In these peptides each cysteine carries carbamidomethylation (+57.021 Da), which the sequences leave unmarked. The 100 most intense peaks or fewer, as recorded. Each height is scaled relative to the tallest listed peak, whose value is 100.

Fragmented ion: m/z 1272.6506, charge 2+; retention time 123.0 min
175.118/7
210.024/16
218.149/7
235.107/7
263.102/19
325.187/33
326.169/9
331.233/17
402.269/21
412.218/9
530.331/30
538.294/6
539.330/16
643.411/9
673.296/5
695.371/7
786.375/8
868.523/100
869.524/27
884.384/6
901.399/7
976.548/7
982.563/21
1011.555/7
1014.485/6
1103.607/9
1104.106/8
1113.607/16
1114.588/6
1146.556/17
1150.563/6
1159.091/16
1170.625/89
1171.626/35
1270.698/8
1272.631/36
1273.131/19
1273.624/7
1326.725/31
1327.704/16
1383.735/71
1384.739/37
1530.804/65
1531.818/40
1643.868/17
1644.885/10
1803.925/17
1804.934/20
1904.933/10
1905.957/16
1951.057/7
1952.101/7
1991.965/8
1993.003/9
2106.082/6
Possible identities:
1. DLPLNSTCIFGGVGMNPQIQALAK [99%]
PTMs: only the fixed ones | Chemical formula: C111H182N30O34S2 | Mass error: -0.4 ppm | Matched intensity: 72% | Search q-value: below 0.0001 | Organism: Pseudomonas aeruginosa
Annotation:
218.149	y2
331.233	y3
402.269	y4
530.331	y5
643.411	y6
868.523	y8
982.563	y9
1113.607	y10
1170.625	y11
1326.725	y13
1383.735	y14
1530.804	y15
1643.868	y16
1803.925	y17
1991.965	y19
326.169	b3
901.399	b8
1014.485	b9
884.384	b8-17
325.187	int. PLN
412.218	int. PLNS
538.294	int. PQIQA
673.296	int. PLNSTC
869.524	y8+i
1171.626	y11+i
1384.739	y14+i
1531.818	y15+i
1644.885	y16+i
1804.934	y17+i

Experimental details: The sample derives from Pseudomonas aeruginosa PAO1. The sample: strain: PAO1; material: cell lysate; medium: iron-starvation medium. The protease here was trypsin. Note that the instrument was Q Exactive.